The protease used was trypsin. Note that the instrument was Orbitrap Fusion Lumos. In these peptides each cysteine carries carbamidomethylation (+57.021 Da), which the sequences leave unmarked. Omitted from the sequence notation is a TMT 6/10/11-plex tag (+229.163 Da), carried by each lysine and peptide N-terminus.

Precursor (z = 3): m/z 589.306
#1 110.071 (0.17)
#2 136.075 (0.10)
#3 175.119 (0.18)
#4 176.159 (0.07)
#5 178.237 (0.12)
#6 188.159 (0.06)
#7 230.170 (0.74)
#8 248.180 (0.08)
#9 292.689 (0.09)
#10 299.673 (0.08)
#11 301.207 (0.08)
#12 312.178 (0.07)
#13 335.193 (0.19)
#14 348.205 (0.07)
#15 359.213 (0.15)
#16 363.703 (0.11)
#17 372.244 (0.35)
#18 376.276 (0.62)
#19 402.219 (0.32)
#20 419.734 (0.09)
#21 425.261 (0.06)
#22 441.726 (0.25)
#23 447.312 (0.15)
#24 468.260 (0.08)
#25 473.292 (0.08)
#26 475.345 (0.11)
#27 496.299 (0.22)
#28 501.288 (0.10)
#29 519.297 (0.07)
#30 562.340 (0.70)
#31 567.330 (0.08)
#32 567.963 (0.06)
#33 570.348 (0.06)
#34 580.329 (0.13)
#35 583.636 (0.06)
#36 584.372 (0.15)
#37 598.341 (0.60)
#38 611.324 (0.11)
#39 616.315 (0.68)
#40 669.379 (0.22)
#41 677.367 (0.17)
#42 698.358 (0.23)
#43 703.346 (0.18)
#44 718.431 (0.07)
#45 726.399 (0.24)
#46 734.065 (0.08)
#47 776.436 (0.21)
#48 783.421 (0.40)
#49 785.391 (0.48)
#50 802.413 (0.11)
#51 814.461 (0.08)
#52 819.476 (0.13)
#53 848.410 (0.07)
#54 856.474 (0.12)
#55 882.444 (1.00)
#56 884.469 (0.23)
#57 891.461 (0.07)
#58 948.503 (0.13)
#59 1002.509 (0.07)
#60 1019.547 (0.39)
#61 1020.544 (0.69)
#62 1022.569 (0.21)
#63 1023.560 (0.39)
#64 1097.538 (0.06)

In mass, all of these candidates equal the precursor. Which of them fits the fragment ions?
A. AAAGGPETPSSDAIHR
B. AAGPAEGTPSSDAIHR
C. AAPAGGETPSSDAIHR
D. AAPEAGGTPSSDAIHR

The answer is AAPEAGGTPSSDAIHR, option D.

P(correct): 99%
Peak annotations:
175.119 y1
312.178 y2
425.261 y3
496.299 y4
611.324 y5
698.358 y6
785.391 y7
882.444 y8
441.726 y8(2+)
1097.538 y11
301.207 b1
372.244 b2
598.341 b4
669.379 b5
726.399 b6
783.421 b7
884.469 b8
580.329 b4-18
570.348 a4
856.474 a8
583.636 prec-17(3+)
110.071 imm H
230.170 tag ion